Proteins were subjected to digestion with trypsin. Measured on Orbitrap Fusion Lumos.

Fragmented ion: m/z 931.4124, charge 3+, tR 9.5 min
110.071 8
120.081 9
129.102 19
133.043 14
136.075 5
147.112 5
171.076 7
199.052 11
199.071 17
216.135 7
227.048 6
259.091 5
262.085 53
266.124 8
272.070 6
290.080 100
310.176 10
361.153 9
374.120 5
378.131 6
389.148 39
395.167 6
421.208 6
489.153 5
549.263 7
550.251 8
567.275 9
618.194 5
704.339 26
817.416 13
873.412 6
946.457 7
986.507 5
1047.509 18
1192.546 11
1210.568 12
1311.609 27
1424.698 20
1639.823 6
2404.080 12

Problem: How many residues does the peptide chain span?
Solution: 22 amino acid residues.

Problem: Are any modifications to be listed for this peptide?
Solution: Yes, the following: carbamidomethylation on C1.

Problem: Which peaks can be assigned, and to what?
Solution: y1 +K at 147.11; y2 +Y at 310.18; y4 +QE at 567.28; y5 +H at 704.34; y6 +I at 817.42; y7 +E at 946.46; y8 +T at 1047.51; y9 +Y at 1210.57; y10 +T at 1311.61; y11 +L at 1424.70; y13 +SK at 1639.82; y19 at 2404.08; b2 +C[+57.0215]E at 290.08; b3 +V at 389.15; y1-H2O at 129.10; y3-H2O at 421.21; y4-H2O at 549.26; y4-NH3 at 550.25; y9-H2O at 1192.55; b2-H2O at 272.07; a1 at 133.04; a2 at 262.09; a3 at 361.15; int. SK at 216.14; int. EE at 259.09; int. HQ at 266.12; int. DEE at 374.12; int. FDD at 378.13; int. HQE at 395.17; imm. H at 110.07; imm. F at 120.08; imm. Y at 136.08

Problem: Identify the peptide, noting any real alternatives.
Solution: C[+57.0215]EVFDDEEESKLTYTEIHQEYK
P(correct): 99%